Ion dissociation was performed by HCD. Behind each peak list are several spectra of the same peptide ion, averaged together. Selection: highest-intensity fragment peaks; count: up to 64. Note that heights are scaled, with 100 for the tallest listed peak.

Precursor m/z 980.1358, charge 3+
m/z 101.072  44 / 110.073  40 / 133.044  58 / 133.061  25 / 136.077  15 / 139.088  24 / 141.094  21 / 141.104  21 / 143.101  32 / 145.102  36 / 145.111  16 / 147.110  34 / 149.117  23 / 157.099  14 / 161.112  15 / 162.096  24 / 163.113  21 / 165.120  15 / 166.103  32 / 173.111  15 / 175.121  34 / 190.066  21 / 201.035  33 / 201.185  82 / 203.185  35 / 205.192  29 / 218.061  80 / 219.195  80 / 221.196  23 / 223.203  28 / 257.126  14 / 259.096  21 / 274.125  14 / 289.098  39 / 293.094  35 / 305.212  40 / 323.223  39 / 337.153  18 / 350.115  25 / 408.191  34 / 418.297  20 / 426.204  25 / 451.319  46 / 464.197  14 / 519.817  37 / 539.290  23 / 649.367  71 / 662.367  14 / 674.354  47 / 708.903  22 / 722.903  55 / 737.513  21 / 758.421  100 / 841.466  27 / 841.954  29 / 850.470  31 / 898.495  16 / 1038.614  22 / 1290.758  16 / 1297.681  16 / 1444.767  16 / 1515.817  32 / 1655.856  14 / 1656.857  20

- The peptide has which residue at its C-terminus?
  Asparagine, i.e. N.

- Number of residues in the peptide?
  19 residues in total.

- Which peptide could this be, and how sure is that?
  (+304.21)-K(+304.21)WDMQFAPSIC(+57.02)QQC(+57.02)SIGC(+57.02)N
Estimated confidence: near certain

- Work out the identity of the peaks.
  101.072 immonium Q, 133.044 immonium C(cam), 133.061 y1, 293.094 y2, 305.212 cleaved tag, 350.115 y3, 519.817 b3(2+), 649.367 b5(2+), 722.903 b6(2+), 737.513 b1, 758.421 b7(2+), 841.466 b9-18(2+), 841.954 b9-17(2+), 850.470 b9(2+), 898.495 b10-17(2+), 1038.614 b3, 1444.767 b6, 1515.817 b7

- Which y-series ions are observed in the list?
  y1, y2 and y3.

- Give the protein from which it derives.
  NADH-quinone oxidoreductase subunit G (nuoG, P33602), residues 218 to 236.